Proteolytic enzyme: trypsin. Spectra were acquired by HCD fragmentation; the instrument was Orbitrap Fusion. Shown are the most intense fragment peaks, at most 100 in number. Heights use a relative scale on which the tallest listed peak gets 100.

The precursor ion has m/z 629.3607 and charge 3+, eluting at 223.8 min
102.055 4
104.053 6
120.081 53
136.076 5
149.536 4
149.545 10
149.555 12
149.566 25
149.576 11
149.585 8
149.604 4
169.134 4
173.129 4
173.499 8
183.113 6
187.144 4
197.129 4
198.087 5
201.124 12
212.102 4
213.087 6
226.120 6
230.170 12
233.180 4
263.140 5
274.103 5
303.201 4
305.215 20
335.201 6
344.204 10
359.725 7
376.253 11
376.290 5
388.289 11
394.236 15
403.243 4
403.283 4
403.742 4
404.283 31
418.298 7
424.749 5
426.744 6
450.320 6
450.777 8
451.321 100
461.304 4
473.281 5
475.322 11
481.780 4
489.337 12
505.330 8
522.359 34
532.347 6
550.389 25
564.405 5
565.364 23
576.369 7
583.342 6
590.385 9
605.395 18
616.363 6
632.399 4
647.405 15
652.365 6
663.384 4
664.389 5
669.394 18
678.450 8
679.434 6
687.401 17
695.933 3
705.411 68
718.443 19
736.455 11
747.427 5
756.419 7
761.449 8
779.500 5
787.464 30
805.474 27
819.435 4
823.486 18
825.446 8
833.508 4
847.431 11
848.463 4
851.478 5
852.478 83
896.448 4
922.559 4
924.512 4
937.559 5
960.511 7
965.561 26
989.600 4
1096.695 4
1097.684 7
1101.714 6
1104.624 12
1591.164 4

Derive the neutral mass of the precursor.
Using (m/z − 1.00728) × 3, the mass is 1885.060 Da.

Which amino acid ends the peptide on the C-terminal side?
Residue: lysine (K).

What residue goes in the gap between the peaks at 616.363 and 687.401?
That is a gap of 71.038, so it matches alanine (A) (residue mass 71.037).

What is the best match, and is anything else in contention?
- [+304.2071]-VPN[+0.9840]AC[+57.0215]LFTINK[+304.2071]	95%

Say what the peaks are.
imm. F (120.081); intact tag (305.215); a1+ (376.290); b1+ (404.283); y1+ (451.321); y2+ (565.364); b3+ (616.363); b4-H2O+ (669.394); y3+ (678.450); b4+ (687.401); y4+ (779.500); a5+ (819.435); b5+ (847.431); b6+ (960.511)

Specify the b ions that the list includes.
b1, b3, b4, b5 and b6.

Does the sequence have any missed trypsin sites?
It has none.

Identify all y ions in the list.
y1, y2, y3 and y4.

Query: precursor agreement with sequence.
With a calculated m/z of 629.3616, the error comes to -1.4 ppm.